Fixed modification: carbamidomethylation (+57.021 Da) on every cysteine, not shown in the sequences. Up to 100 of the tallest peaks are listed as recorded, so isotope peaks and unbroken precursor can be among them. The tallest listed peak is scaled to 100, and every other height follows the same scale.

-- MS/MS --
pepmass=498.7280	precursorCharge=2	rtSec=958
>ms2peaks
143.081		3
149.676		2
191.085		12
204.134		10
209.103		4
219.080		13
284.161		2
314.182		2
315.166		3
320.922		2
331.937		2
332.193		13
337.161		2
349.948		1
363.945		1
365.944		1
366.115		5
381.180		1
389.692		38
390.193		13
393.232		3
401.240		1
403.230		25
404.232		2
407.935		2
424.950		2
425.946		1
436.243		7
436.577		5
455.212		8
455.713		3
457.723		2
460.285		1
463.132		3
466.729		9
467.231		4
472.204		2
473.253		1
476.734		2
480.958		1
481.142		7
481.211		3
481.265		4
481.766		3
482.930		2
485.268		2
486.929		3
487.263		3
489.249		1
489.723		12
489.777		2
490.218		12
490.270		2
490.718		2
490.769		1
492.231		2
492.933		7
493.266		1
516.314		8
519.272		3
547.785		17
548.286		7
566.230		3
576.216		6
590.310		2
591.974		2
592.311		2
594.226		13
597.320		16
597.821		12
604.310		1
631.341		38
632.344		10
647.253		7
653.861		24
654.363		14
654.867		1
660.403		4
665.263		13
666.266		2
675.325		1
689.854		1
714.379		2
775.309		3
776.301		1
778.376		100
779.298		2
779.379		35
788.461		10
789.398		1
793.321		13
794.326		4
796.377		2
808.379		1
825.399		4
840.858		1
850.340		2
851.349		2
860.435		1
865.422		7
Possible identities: {"SMM[+15.9949]DLAQGK": "99%"}
Modifications: oxidation on M3; Protein match: 1-pyrroline-5-carboxylate dehydrogenase (rocA, P63939); Organism: Staphylococcus aureus
Peak annotations: 191.09 -> a2; 204.13 -> y2; 219.08 -> b2; 314.18 -> y3-H2O; 315.17 -> y3-NH3; 332.19 -> y3; 366.12 -> b3; 381.18 -> y7-NH3++; 389.69 -> y7++; 390.19 -> y7++ isotope; 403.23 -> y4; 404.23 -> y4 isotope; 455.21 -> y8++; 455.71 -> y8++ isotope; 463.13 -> b4-H2O; 466.73 -> precursor-CH4SO++; 467.23 -> precursor-CH4SO++ isotope; 481.14 -> b4; 489.72 -> precursor-H2O++; 490.22 -> precursor-NH3++; 490.72 -> precursor-NH3++ isotope; 516.31 -> y5; 566.23 -> a5; 576.22 -> b5-H2O; 594.23 -> b5; 631.34 -> y6; 632.34 -> y6 isotope; 647.25 -> b6-H2O; 665.26 -> b6; 666.27 -> b6 isotope; 714.38 -> y7-CH4SO; 775.31 -> b7-H2O; 776.30 -> b7-NH3; 778.38 -> y7; 779.38 -> y7 isotope; 793.32 -> b7; 794.33 -> b7 isotope; 850.34 -> b8

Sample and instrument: The origin of the sample is Staphylococcus aureus. Experimental condition: strain: USA300 JE2; material: cells; medium: tryptic soy agar with 100 mM MgCl2; time: 24 h growth; extract: streptavidin enrichment of probe-labelled proteins. The peptides come from proteins digested with trypsin. Fragmentation was carried out by CID, with LTQ Orbitrap as the instrument.